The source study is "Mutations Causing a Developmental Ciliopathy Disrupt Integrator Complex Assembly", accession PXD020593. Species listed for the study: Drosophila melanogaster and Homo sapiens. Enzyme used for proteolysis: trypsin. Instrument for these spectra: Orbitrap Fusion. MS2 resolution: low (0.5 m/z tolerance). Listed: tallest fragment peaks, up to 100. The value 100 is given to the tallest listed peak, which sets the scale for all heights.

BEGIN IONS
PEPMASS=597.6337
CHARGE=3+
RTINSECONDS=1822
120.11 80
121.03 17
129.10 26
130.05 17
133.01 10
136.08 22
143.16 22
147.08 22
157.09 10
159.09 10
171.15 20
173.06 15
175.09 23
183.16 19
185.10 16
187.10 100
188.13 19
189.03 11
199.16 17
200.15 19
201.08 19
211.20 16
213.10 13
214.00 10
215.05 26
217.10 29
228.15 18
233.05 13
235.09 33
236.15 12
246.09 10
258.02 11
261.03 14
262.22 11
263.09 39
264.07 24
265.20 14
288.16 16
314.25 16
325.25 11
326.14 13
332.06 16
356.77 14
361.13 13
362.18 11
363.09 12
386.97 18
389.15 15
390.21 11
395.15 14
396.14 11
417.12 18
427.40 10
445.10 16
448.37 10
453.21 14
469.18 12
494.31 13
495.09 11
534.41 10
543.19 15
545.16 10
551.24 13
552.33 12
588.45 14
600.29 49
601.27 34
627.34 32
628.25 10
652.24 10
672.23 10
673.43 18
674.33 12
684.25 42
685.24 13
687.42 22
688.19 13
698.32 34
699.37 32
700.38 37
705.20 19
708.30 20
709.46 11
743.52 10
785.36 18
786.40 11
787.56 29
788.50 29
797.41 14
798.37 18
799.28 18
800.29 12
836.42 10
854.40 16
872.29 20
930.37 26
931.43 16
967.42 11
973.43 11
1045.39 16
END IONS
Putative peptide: TDDIMEITSTGPLEIR
Posterior probability: 99%
Modified residues: none
Elemental formula: C75H127N19O29S
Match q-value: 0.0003
Protein's organism: Drosophila melanogaster
Residues whose order the peaks leave open: T1-D2, M5-E6, T8-S9, P12-L13
Peak identities:
y1	175.09
b2	217.10
y2	288.16
b3	332.06
y3	417.12
b4	445.10
y5	627.34
y5 isotope	628.25
y6	684.25
y6 isotope	685.24
b6	705.20
y7	785.36
y7 isotope	786.40
y9	973.43